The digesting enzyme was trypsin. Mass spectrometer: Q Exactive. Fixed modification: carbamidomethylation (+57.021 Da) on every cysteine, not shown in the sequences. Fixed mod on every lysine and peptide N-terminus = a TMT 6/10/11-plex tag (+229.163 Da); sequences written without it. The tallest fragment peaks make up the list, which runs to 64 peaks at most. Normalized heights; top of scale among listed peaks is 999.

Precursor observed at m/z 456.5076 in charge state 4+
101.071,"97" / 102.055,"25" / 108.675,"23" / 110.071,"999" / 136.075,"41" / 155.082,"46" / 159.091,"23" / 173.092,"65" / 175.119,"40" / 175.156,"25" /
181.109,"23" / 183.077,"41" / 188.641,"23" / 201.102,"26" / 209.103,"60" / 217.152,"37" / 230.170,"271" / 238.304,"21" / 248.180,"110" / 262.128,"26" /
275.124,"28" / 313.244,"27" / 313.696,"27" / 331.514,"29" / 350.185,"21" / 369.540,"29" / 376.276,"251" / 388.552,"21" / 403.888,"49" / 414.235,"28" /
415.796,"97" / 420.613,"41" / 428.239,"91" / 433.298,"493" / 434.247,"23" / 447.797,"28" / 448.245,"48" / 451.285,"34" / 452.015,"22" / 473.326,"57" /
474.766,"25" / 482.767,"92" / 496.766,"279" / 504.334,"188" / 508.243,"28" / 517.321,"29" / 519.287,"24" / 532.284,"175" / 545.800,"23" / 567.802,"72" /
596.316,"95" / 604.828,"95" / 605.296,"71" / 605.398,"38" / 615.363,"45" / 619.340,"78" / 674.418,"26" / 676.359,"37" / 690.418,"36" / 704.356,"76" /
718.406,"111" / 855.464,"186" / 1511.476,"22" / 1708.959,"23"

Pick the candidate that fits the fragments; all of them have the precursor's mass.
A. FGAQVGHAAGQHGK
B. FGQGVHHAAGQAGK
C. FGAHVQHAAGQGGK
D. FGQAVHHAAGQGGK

It's B: FGQGVHHAAGQAGK. The b and y ions that match come to 4 for A, 14 for B, 4 for C and 4 for D.

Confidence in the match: 99%
Marked peaks:
110.071  imm H
433.298  y_2
496.766  b_7²⁺
230.170  cleaved tag
376.276  y_1
504.334  y_3
855.464  b_6
532.284  b_8²⁺
718.406  b_5
101.071  imm Q
596.316  b_10²⁺
428.239  b_6²⁺
619.340  b_4
567.802  b_9²⁺
209.103  HA internal
615.363  y_4-NH3
217.152  y_2²⁺
690.418  a_5
331.514  b_7³⁺
275.124  HH internal
188.641  y_1²⁺
181.109  HA-CO internal